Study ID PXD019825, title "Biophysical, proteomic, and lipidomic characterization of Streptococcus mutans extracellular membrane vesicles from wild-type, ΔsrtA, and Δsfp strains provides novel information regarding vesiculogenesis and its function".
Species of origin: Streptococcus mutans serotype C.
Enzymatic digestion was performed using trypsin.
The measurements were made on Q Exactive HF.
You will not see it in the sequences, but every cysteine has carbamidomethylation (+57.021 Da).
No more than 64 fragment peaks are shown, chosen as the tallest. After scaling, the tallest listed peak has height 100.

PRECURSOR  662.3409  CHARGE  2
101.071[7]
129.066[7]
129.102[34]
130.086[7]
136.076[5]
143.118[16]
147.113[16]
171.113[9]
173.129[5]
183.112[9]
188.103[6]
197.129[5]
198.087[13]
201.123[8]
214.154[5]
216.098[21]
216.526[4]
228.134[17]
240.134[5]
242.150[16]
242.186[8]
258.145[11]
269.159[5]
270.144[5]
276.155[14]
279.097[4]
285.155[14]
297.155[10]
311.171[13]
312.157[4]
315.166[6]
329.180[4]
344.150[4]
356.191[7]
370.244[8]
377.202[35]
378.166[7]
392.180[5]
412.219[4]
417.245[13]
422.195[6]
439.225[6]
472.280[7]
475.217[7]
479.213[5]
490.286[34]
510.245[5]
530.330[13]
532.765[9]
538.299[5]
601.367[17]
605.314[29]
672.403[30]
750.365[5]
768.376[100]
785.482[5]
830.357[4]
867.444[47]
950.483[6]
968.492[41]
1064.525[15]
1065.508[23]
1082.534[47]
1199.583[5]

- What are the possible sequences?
  - AGINTVYDLTEK - very strong, 99%

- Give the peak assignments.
  147.113: y1, 276.155: y2, 377.202: y3, 490.286: y4, 605.314: y5, 768.376: y6, 867.444: y7, 968.492: y8, 1082.534: y9, 129.066: b2, 242.150: b3, 356.191: b4, 129.102: y1-H2O, 130.086: y1-NH3, 258.145: y2-H2O, 472.280: y4-H2O, 750.365: y6-H2O, 950.483: y8-H2O, 1064.525: y9-H2O, 1065.508: y9-NH3, 532.765: y9-H2O^2+, 439.225: b5-H2O, 538.299: b6-H2O, 101.071: a2, 214.154: a3, 143.118: int(GI-CO), 171.113: int(GI), 173.129: int(TV-CO), 183.112: int(TV-H2O), 188.103: int(NT-CO), 198.087: int(NT-H2O), 201.123: int(TV), 216.098: int(NT), 228.134: int(IN), 279.097: int(YD), 285.155: int(GIN), 297.155: int(NTV-H2O), 311.171: int(INT-H2O), 315.166: int(NTV), 329.180: int(INT), 378.166: int(VYD), 392.180: int(YDL), 479.213: int(TVYD), 136.076: immonium Y
Likely also present: LKQPSSLSQDDIAALGNVK (3+, m/z 662.03): 242.186: b2, 370.244: b3, 417.245: y4, 530.330: y5, 601.367: y6, 672.403: y7, 785.482: y8, 1199.583: b11